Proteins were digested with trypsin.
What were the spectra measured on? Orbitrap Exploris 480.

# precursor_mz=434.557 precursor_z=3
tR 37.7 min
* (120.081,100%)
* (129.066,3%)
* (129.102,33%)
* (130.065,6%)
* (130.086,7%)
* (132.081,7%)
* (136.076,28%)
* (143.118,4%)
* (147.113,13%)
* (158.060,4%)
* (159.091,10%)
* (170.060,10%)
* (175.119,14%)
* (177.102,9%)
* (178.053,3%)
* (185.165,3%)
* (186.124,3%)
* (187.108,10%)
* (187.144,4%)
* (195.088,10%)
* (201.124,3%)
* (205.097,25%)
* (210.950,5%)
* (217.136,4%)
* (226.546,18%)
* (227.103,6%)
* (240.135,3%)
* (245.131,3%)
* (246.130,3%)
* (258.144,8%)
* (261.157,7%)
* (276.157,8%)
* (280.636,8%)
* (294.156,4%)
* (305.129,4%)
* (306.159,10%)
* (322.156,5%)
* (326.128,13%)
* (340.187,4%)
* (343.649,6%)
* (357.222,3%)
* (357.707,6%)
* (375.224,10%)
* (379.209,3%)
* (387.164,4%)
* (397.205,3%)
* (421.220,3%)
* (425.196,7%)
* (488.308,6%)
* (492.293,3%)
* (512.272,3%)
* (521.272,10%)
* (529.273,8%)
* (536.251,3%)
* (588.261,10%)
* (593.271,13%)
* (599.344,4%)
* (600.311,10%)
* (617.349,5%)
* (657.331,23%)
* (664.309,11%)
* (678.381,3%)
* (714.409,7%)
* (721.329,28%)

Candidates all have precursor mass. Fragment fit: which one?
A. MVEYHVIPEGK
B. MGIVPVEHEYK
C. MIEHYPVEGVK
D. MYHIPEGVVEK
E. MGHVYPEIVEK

E, peptide MGHVYPEIVEK. How many b and y ions does each candidate match? 1 for A, 1 for B, 3 for C, 4 for D and 10 for E.

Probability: 0.99
Annotated peaks:
y1 147.113
y2 276.157
y3 375.224
y4 488.308
y5 617.349
y6 714.409
y6++ 357.707
b3 326.128
b4 425.196
b5 588.261
y1-H2O 129.102
y1-NH3 130.086
y2-H2O 258.144
y5-H2O 599.344
a4 397.205
int. GHV 294.156
int. PEI 340.187
immonium Y 136.076